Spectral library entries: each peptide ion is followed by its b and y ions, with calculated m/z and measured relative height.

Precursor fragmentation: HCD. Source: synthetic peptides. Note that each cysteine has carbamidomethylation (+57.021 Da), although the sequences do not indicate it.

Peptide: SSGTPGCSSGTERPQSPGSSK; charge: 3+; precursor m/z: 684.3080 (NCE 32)
147.113 2 y1
175.071 11 b2
232.093 4 b3
234.145 3 y2
321.177 1 y3
333.140 13 b4
475.251 8 y5
562.283 3 y6
615.807 3 y12 2+
659.323 4 y13 2+
702.839 10 y14 2+
782.855 9 y15 2+
787.394 4 y8
811.365 23 y16 2+
837.363 1 b17 2+
859.892 100 y17 2+
910.416 2 y18 2+
938.926 5 y19 2+
943.496 2 y9
1230.607 2 y12
1317.639 1 y13
1404.671 2 y14

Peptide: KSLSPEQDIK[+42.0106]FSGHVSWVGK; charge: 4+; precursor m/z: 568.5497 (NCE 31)
147.113 30 y1
204.134 53 y2
303.203 19 y3
321.676 5 b6 2+
329.218 6 b3
406.724 5 y7 2+
416.250 52 b4
425.228 4 y11 3+
462.922 11 y12 3+
478.751 19 y9 2+
489.282 11 y4
513.303 17 b5
552.285 59 y10 2+
576.314 26 y5
619.316 4 y16 3+
637.338 100 y11 2+
642.346 55 b6
648.327 3 y17 3+
675.382 21 y6
693.880 27 y12 2+
751.394 37 y13 2+
770.404 12 b7
815.423 5 y14 2+
869.463 15 y8
885.431 41 b8
956.495 35 y9
998.515 6 b9
1103.563 29 y10
1273.669 5 y11

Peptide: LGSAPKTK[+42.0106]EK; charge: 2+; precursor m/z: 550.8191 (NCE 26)
147.113 19 y1
171.113 14 b2
258.145 26 b3
276.155 7 y2
329.182 15 b4
386.732 23 y6 2+
422.250 18 y7 2+
465.766 49 y8 2+
494.277 73 y9 2+
547.309 10 y4
655.377 2 b7
675.404 5 y5
772.456 100 y6
825.483 5 b8
843.493 10 y7
930.525 9 y8
954.525 19 b9
987.547 8 y9

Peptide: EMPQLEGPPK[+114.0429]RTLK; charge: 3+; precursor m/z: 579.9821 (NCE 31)
147.113 4 y1
261.090 6 b2
477.298 8 y7 2+
505.809 19 y8 2+
517.346 1 y4
570.330 16 y9 2+
626.872 43 y10 2+
690.902 24 y11 2+
739.428 100 y12 2+
856.536 4 y6
953.589 5 y7
1010.611 9 y8
1139.653 3 y9
1252.737 4 y10

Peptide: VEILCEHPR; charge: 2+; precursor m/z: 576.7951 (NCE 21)
229.118 63 b2
272.172 50 y2
342.202 44 b3
406.198 12 y6 2+
409.231 22 y3
455.286 16 b4
462.740 100 y7 2+
527.261 28 y8 2+
538.273 19 y4
615.317 5 b5
698.304 66 y5
744.360 9 b6
811.388 61 y6
881.419 32 b7
924.472 47 y7

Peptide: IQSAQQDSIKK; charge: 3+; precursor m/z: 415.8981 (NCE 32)
147.113 79 y1
238.166 8 y4 2+
242.150 60 b2
275.208 100 y2
329.182 16 b3
388.292 19 y3
400.219 15 b4
423.738 10 y7 2+
459.256 18 y8 2+
475.324 73 y4
502.772 24 y9 2+
528.278 8 b5
550.291 10 b10 2+
590.351 73 y5
718.409 72 y6
846.468 32 y7
917.505 17 y8
1004.537 10 y9

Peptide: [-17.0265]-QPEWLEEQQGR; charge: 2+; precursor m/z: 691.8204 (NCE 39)
175.119 19 y1
209.092 26 b2
232.140 24 y2
338.135 41 b3
360.199 21 y3
488.258 40 y4
524.214 30 b4
617.300 56 y5
637.298 4 b5
746.343 100 y6
859.427 74 y7
1045.506 9 y8
1174.549 4 y9

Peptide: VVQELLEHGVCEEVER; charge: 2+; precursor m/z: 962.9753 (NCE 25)
456.245 25 b4
569.329 25 b5
863.907 50 y14 2+
948.515 50 b8
977.436 100 y8
1114.495 75 y9
1243.537 75 y10
1356.621 25 y11

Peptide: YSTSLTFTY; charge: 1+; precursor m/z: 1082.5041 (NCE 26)
182.081 2 y1
251.103 15 b2
283.129 80 y2
352.150 14 b3
430.197 29 y3
439.182 29 b4
531.245 45 y4
552.266 64 b5
644.329 24 y5
653.314 100 b6
731.361 17 y6
800.383 71 b7
832.409 14 y7
901.430 73 b8
919.441 5 y8

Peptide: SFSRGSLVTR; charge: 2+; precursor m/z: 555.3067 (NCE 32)
175.119 100 y1
235.108 34 b2
276.167 13 y2
311.651 2 b6 2+
322.140 7 b3
368.193 2 b7 2+
375.235 9 y3
394.741 7 y7 2+
438.257 12 y8 2+
478.241 17 b4
488.319 7 y4
511.791 3 y9 2+
535.262 2 b5
575.351 9 y5
622.294 6 b6
632.373 61 y6
735.378 37 b7
834.447 52 b8
875.506 2 y8
935.495 34 b9

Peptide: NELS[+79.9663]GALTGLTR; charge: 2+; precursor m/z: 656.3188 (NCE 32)
175.119 50 y1
244.093 88 b2
276.167 16 y2
357.177 29 b3
446.272 45 y4
547.320 95 y5
660.404 100 y6
731.441 34 y7
788.462 61 y8
955.461 44 y9
1068.545 10 y10

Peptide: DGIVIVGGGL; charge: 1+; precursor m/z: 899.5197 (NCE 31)
132.102 1 y1
189.123 3 y2
246.145 4 y3
286.140 60 b3
303.166 11 y4
385.208 100 b4
402.235 19 y5
498.292 43 b5
515.319 10 y6
597.361 6 b6
614.387 2 y7
654.382 2 b7
711.404 1 b8
768.425 1 b9